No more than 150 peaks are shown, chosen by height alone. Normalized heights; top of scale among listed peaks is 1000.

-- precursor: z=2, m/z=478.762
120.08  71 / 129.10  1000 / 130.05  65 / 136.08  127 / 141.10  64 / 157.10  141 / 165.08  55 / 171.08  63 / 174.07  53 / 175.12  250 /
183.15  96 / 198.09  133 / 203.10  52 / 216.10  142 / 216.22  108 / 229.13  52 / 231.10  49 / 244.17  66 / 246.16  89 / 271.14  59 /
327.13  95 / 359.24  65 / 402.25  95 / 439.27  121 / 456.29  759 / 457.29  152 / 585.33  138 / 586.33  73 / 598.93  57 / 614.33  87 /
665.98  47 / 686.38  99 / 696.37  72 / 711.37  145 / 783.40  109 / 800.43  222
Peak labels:
y1 +R: 175.12
y2 +A: 246.16
y3 +I: 359.24
y4 +P: 456.29
y5 +E: 585.33
y6 +T: 686.38
y7 +N: 800.43
b2 +GV: 157.10
b3 +N: 271.14
b7: 711.37
y2-NH3: 229.13
y4-NH3: 439.27
y7-NH3: 783.40
a2: 129.10
int NT-H2O: 198.09
int TE-CO: 203.10
int NT: 216.10
int TE: 231.10
y4 iso1: 457.29
y5 iso1: 586.33
Best candidate: GVNTEPIAR
Probability: 0.99
Calculated monoisotopic mass: 955.5087 Da; Explained intensity: 76%; Bonds covered: 7 of 8; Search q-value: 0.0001; Observed mass: 955.509 Da; Termini: one end was not made by the enzyme; Order not shown by the fragments: G1-V2

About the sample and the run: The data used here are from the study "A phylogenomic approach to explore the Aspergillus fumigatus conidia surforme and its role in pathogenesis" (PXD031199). The sample: material: conidial surface peptides (trypsin shaving); medium: potato dextrose agar. The proteins underwent trypsin digestion. Instrument = Q Exactive HF.